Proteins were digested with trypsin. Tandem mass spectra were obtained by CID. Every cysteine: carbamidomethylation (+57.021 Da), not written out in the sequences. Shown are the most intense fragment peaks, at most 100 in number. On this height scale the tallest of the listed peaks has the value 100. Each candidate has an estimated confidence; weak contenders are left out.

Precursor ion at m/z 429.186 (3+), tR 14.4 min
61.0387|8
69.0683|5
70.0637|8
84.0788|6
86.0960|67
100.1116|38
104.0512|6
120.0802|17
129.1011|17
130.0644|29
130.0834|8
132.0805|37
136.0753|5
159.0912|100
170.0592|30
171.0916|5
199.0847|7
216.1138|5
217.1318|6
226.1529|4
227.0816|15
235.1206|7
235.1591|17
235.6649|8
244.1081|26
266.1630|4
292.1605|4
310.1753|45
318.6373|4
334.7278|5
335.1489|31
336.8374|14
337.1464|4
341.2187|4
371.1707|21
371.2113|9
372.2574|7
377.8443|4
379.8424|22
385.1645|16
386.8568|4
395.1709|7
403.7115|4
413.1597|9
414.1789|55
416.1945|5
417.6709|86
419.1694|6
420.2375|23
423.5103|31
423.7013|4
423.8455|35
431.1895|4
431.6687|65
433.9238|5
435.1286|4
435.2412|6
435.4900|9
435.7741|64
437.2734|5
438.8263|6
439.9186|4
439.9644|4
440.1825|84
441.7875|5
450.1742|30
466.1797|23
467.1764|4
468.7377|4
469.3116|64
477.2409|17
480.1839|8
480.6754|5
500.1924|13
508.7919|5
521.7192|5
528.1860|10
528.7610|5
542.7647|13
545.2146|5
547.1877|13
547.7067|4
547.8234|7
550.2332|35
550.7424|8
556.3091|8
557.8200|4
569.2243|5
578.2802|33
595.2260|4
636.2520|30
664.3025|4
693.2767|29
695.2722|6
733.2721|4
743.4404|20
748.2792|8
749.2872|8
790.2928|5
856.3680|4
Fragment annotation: 129.1011 is y1-H2O, 136.0753 is Y immonium, 159.0912 is W immonium, 216.1138 is a2, 244.1081 is b2, 310.1753 is y2, 371.1707 is y5 2+, 423.5103 is p-NH3 3+, 423.8455 is p-NH3 3+ 13C, 521.7192 is y7 2+, 545.2146 is b4, 550.2332 is y8 2+, 856.3680 is y6
First choice: WGWDCRDYK, confident, 99%
Modified residues: only the fixed ones | Molecular formula: C58H76N16O16S | Theoretical neutral mass: 1284.5346 Da | Backbone bonds with an ion: 5 of 8 | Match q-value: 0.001 | Neutral mass: 1284.536 Da